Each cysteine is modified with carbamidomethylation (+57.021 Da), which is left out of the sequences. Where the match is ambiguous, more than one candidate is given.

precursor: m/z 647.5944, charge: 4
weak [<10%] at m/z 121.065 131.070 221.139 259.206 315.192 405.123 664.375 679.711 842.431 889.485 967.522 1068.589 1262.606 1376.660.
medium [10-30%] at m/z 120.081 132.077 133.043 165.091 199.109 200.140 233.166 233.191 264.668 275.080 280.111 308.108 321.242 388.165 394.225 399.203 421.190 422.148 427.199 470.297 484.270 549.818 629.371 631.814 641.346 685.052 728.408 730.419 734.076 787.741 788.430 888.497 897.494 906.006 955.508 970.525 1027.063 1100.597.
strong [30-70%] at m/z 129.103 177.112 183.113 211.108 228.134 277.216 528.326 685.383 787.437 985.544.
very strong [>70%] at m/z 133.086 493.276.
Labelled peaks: 493.28 -> y9(2+), 985.54 -> y9, 528.33 -> y4, 228.13 -> b2, 787.44 -> y7, 211.11 -> b2-17, 685.38 -> y18(3+) isotope, 129.10 -> y1-18, 280.11 -> internal-CF-28, 133.04 -> imm(C(cam)), 888.50 -> y8, 275.08 -> internal-NC, 264.67 -> y4(2+), 685.05 -> y18(3+), 120.08 -> imm(F), 734.08 -> y19(3+), 308.11 -> internal-CF, 629.37 -> y5, 388.17 -> b3, 1027.06 -> y18(2+), 484.27 -> y9-18(2+), 422.15 -> internal-NCF, 970.53 -> y17(2+), 549.82 -> y10(2+), 394.23 -> y7(2+), 200.14 -> a2, 470.30 -> internal-DLKL, 897.49 -> y16-17(2+), 906.01 -> y16(2+), 1100.60 -> y19(2+), 730.42 -> y6, 199.11 -> internal-PT, 421.19 -> internal-CFL, 315.19 -> y5(2+), 967.52 -> y9-18
Putative IDs: {"LNCFLEQDLKLDIPTGTTPQRK": 0.99}
Mods: only the fixed ones
Molecular formula: C113H187N31O36S
Monoisotopic mass: 2586.3476 Da
Share of listed intensity explained: 65%
From protein: Kinesin-like protein KIF11 (KIF11, P52732)
Residues: 909-930
Protein's organism: Homo sapiens
Neutral mass: 2586.348 Da

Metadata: Species sampled: Homo sapiens. The sample: strain: HEK293; material: cells; extract: anti-FLAG immunoprecipitate. Digestion was done with trypsin. Fragmentation type: HCD.